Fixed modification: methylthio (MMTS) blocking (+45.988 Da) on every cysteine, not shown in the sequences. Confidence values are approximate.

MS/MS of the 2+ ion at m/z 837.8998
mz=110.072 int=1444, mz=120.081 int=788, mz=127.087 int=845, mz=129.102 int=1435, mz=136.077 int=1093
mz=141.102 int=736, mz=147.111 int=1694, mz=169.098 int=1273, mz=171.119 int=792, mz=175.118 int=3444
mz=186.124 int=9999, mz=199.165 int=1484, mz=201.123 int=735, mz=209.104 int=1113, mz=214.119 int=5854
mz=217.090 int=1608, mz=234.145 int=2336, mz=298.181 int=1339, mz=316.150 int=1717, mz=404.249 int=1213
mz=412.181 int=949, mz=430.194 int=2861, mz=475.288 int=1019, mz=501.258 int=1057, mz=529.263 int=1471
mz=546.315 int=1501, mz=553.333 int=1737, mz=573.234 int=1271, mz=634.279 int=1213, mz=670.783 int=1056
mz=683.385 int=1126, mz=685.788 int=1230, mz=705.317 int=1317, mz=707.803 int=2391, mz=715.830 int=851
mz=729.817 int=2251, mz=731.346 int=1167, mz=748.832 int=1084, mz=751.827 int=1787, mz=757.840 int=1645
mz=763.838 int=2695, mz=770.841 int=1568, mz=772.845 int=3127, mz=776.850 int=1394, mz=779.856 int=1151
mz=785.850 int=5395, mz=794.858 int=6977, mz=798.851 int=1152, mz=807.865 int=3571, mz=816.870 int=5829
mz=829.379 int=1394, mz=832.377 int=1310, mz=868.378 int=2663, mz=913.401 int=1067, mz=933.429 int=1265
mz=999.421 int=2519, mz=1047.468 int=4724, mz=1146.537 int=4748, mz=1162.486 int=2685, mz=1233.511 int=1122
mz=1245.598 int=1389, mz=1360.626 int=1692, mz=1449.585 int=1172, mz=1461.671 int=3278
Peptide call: NVTDVVNTCHAAGISK
Match confidence: 99%
Alternatives: none in contention
Mods: only the fixed ones
Precursor error: -0.9 ppm
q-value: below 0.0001
Protein match: RNA-splicing ligase RtcB homolog (RTCB, F1NYI3)
Position in protein: 477-492
Taxon: Gallus gallus
Measured neutral mass: 1673.785 Da
Ion assignments:
m/z 147.111: y1
m/z 234.145: y2
m/z 404.249: y4
m/z 475.288: y5
m/z 546.315: y6
m/z 683.385: y7
m/z 832.377: y8
m/z 933.429: y9
m/z 1047.468: y10
m/z 1146.537: y11
m/z 1245.598: y12
m/z 1360.626: y13
m/z 1461.671: y14
m/z 731.346: y14 2+
m/z 214.119: b2
m/z 430.194: b4
m/z 529.263: b5
m/z 129.102: y1-H2O
m/z 412.181: b4-H2O
m/z 186.124: a2
m/z 829.379: parent-NH3 2+
m/z 316.150: internal VTD
m/z 110.072: imm H

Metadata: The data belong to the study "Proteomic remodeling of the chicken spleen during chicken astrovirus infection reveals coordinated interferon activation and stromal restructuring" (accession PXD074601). Source species: Gallus gallus. Sample conditions: strain: specific-pathogen-free White Leghorn; material: spleen; time: 4 days post-infection. Proteins were cut into peptides with trypsin. Analysis was carried out on Q Exactive.